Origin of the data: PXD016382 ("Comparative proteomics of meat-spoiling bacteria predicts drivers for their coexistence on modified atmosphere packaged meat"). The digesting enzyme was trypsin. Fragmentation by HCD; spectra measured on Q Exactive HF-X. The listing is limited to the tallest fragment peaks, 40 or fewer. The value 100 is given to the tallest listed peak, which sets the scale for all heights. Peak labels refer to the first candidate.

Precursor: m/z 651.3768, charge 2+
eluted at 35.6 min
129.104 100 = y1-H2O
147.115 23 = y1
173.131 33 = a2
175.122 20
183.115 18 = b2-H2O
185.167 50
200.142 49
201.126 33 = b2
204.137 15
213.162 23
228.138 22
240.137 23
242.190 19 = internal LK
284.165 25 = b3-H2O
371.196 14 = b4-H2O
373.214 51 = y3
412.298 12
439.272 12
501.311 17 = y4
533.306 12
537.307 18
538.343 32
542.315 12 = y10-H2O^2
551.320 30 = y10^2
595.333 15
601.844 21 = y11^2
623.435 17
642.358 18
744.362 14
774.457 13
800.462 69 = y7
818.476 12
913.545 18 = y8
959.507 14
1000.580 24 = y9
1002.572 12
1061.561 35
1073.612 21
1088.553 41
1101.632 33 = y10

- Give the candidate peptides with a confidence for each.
  VTTSLGELKPEK
Estimated confidence: 99%
Next best: none

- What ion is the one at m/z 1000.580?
  Assignment for m/z 1000.580: y9, i.e. the last 9 residues (SLGELKPEK), charge 1+.

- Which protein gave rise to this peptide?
  Penicillin-binding protein (CKN69_01585, A0A7Z8D0D1, Carnobacterium divergens), residues 126 to 137 (shared; other genes: 1).